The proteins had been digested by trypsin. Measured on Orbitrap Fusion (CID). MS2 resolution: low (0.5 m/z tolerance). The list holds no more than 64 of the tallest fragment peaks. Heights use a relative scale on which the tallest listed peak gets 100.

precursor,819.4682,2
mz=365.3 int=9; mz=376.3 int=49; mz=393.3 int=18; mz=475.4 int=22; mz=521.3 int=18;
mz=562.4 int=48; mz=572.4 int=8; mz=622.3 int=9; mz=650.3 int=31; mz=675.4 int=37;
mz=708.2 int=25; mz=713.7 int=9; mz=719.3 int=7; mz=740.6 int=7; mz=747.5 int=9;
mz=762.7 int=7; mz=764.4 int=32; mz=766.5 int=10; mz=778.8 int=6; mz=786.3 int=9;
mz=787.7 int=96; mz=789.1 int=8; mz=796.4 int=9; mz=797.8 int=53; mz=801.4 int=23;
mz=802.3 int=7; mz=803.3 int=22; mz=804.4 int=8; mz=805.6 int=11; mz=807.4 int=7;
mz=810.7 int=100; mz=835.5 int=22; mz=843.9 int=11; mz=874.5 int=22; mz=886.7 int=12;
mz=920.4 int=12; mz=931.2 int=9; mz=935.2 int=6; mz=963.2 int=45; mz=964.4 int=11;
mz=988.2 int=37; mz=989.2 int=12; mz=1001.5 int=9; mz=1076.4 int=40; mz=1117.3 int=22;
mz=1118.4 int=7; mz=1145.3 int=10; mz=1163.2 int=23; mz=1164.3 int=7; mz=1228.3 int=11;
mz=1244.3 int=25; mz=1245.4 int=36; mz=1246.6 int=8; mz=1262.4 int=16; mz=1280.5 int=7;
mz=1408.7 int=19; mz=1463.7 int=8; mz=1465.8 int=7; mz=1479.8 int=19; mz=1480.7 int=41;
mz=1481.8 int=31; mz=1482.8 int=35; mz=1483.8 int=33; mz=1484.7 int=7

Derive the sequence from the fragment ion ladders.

For the precursor at m/z 819.4682 in charge state 2+, the neutral mass is 1636.922 Da.

With water plus a proton (19.018) as the starting point, the y ladder from the C-terminus reads:
y1 376.3: +357.3 = K(+229.16)
y2 475.4: +99.1 = V
y3 562.4: +87.0 = S
y4 675.4: +113.0 = L/I
y5 803.3: +127.9 = Q
y6 874.5: +71.2 = A
y7 988.2: +113.7 = N
y9 1245.4: +257.2 = perhaps A + W, or C(+57.02) + P, or E + Q, or R + T (order unknown)
Whole peptide (MH+) minus the last y ion: 392.5 = Y with the terminal +229.16

From the N-terminus, the b series, with one proton (1.007) as its origin:
b1 393.3: +392.3 = Y with the terminal +229.16
b2 521.3: +128.0 = Q
b3 650.3: +129.0 = E
b4 764.4: +114.1 = N
b5 835.5: +71.1 = A
b6 963.2: +127.7 = Q
b7 1076.4: +113.2 = L/I
b(n) 1262.4: +186.0 = perhaps W, or A + D, or E + G, or S + V (order unknown)
The whole peptide (MH+ - H2O) lies 357.5 above the last b ion, matching K(+229.16)

The assignment is (tmt)-YQENAQLSVK(tmt), and calculation gives its mass as 1636.919 Da. The ladders do not distinguish L from I.

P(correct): 0.99
Peaks accounted for: 376.3 y1, 475.4 y2, 562.4 y3, 675.4 y4, 803.3 y5, 874.5 y6, 988.2 y7, 1245.4 y9, 393.3 b1, 521.3 b2, 650.3 b3, 764.4 b4, 835.5 b5, 963.2 b6, 1076.4 b7, 1262.4 b9, 365.3 a1, 622.3 a3, 807.4 a5, 810.7 parent-18^2+, 804.4 y5 13C, 964.4 b6 13C, 989.2 y7 13C